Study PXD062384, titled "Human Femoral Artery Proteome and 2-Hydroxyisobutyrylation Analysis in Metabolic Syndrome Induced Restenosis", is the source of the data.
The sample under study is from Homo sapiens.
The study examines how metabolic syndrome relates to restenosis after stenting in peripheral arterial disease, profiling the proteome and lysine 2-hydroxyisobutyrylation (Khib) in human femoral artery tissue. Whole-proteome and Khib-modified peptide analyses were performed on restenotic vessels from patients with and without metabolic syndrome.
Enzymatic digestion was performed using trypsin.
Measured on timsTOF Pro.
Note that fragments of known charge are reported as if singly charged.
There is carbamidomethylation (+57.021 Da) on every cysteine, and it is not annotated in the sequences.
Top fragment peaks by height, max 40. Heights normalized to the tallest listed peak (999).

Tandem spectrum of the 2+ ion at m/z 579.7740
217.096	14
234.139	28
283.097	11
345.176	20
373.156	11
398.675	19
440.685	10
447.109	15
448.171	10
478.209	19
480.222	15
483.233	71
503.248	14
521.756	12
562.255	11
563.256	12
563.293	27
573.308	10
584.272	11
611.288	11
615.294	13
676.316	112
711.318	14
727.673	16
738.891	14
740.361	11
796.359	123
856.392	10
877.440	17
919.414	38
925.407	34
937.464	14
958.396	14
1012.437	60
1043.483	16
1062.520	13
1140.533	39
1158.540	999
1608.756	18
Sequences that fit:
1) PNRDPTDESK	99%
Modified residues: none
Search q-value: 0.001
Source protein: Tensin-1 (TNS1, Q9HBL0)
Location: 1675-1684
Taxon: Homo sapiens
Order not fixed by the main ion series: P1-D4, P5-T6
Fragment matches:
217.096	14 = ?
234.139	28 = ?
283.097	11 = ?
345.176	20 = y3-H2O
373.156	11 = ?
398.675	19 = ?
440.685	10 = ?
447.109	15 = ?
448.171	10 = ?
478.209	19 = y4
480.222	15 = ?
483.233	71 = b4
503.248	14 = ?
521.756	12 = ?
562.255	11 = ?
563.256	12 = b5-NH3
563.293	27 = ?
573.308	10 = ?
584.272	11 = ?
611.288	11 = ?
615.294	13 = ?
676.316	112 = y6
711.318	14 = ?
727.673	16 = ?
738.891	14 = ?
740.361	11 = ?
796.359	123 = b7
856.392	10 = ?
877.440	17 = ?
919.414	38 = ?
925.407	34 = b8
937.464	14 = ?
958.396	14 = ?
1012.437	60 = b9
1043.483	16 = y9-H2O
1062.520	13 = ?
1140.533	39 = ?
1158.540	999 = prec
1608.756	18 = ?